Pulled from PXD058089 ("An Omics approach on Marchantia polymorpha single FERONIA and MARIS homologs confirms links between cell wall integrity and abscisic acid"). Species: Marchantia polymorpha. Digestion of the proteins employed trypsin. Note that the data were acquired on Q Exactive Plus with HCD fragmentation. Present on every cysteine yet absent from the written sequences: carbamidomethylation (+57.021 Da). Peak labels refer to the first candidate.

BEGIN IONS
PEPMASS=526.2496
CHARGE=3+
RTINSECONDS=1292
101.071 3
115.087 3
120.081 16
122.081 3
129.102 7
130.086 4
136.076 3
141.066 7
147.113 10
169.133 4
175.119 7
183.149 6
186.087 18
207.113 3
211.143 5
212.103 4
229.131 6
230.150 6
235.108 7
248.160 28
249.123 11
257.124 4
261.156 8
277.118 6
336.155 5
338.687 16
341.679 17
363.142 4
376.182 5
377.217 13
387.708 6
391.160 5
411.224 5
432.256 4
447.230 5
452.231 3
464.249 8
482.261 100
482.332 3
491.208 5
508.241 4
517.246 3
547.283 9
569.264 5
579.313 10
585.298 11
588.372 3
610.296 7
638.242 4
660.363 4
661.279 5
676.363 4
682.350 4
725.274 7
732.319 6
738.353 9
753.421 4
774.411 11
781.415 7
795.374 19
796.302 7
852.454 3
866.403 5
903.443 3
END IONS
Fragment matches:
147.113,y1
261.156,y3
376.182,y4
491.208,y5
638.242,y6
725.274,y7
363.142,y7²⁺
796.302,y8
732.319,y14²⁺
585.298,b5
682.350,b6
341.679,b6²⁺
781.415,b7
852.454,b8
129.102,y1-H2O
130.086,y1-NH3
661.279,y7-CH4SO
753.421,a7
Best match: IGREEPVASM[Oxidation]DN[Deamidated]GGK
P(correct): 99%
Mods: oxidation on M10 and deamidation on N12 | Molecular formula: C63H105N19O26S | Calculated monoisotopic mass: 1575.7199 Da | Precursor error: +4.5 ppm | Intensity explained: 22% | Bonds covered: 10 of 14 | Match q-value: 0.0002 | Precursor neutral mass: 1575.727 Da | Order not fixed by the main ion series: G2-E5